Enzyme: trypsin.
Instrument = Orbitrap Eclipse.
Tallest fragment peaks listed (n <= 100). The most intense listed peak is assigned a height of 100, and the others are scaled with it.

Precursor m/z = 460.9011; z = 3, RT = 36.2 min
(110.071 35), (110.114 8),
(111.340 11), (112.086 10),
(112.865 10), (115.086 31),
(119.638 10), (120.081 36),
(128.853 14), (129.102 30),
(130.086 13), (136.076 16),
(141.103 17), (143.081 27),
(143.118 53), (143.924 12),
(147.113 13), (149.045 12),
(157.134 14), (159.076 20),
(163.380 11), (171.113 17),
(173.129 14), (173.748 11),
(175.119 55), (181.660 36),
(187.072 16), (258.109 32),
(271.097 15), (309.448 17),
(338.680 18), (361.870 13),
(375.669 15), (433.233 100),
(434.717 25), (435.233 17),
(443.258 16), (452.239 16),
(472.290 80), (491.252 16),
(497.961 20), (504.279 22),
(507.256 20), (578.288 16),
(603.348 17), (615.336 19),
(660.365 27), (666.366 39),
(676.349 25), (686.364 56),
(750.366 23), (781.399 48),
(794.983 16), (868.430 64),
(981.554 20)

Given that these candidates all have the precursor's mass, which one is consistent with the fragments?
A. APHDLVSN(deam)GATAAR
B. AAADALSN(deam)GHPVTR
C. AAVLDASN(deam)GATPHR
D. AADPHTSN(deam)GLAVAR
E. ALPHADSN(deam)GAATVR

Best fit: B

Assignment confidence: 99%
Fragment annotation:
mz,ion
175.119,y1
472.290,y4
666.366,y6
781.399,y7
868.430,y8
434.717,y8^2
491.252,y9^2
143.081,b2
115.086,a2
258.109,internal AAD
435.233,internal HPVT
110.071,imm. H
112.086,imm. R-17